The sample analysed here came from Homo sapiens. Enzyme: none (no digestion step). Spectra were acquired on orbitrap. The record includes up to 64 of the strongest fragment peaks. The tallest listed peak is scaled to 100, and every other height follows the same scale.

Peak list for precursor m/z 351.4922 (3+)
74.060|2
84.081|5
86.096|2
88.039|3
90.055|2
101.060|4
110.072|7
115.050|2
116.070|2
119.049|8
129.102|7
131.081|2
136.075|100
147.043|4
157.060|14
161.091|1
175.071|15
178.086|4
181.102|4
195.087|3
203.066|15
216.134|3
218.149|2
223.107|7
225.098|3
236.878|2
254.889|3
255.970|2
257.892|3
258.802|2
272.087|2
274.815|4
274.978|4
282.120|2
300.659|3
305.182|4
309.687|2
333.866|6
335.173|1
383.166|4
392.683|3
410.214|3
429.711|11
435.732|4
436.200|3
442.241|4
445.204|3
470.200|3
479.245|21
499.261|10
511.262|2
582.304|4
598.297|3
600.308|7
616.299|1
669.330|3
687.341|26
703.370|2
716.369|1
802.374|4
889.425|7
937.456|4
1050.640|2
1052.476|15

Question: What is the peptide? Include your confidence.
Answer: YSDSTGHSKA
Estimated probability: 0.99

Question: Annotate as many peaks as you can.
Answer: 74.060 = immonium T, 84.081 = immonium K-NH3, 88.039 = immonium D, 90.055 = y_1+, 110.072 = immonium H, 136.075 = immonium Y, 175.071 = int. SD-CO, 195.087 = int. GH, 203.066 = int. SD, 216.134 = int. SK, 218.149 = y_2+, 223.107 = a_2+, 225.098 = int. HS, 282.120 = int. GHS, 300.659 = y_6++, 305.182 = y_3+, 335.173 = y_7-H2O++, 383.166 = int. STGH, 392.683 = y_8-H2O++, 410.214 = int. GHSK, 436.200 = y_9-H2O++, 442.241 = y_4+, 445.204 = y_9++, 499.261 = y_5+, 582.304 = y_6-H2O+, 600.308 = y_6+, 669.330 = y_7-H2O+, 687.341 = y_7+, 802.374 = y_8+

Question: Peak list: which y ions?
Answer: y1, y2, y3, y4, y5, y6, y7, y8 and y9.